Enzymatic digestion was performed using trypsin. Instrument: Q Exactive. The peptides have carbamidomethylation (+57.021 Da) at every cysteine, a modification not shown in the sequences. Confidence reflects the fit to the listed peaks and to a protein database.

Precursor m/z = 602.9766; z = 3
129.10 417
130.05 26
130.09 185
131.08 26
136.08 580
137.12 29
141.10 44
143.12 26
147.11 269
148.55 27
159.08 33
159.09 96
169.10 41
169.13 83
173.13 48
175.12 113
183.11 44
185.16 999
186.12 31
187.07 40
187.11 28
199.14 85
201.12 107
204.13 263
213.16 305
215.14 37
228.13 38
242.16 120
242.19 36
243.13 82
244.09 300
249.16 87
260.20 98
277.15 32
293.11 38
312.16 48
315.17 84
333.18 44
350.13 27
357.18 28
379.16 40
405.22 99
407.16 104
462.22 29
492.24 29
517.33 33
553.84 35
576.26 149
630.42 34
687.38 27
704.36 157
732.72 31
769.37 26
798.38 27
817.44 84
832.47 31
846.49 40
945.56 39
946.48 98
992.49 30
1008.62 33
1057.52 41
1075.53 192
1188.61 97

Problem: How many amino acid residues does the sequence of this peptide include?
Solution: Its length is 16 residues.

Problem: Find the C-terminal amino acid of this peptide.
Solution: Lysine [K].

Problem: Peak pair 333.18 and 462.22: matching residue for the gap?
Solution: Peak-to-peak difference 129.04; matches glutamate (E), residue mass 129.04.

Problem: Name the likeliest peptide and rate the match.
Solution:
1. IVGGEYLEEIKNEEGK 0.99

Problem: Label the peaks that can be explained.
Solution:
129.10	y1-H2O
130.09	y1-NH3
136.08	Imm-Y
147.11	y1
159.08	int. GE-CO
185.16	a2
186.12	y2-H2O
187.07	int. GE
187.11	y2-NH3
204.13	y2
213.16	b2
215.14	int. LE-CO
242.19	a3
243.13	int. LE
244.09	int. NE
249.16	int. YL-CO
277.15	int. YL
293.11	int. EY
315.17	y3-H2O
333.18	y3
350.13	int. GEY
407.16	int. GGEY
462.22	y4
576.26	y5
704.36	y6
769.37	y13^2+
817.44	y7
946.48	y8
1057.52	y9-H2O
1075.53	y9
1188.61	y10

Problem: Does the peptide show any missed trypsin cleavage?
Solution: The peptide has 1, after K11.

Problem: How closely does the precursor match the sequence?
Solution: A theoretical m/z of 602.9755 puts the error at +1.8 ppm.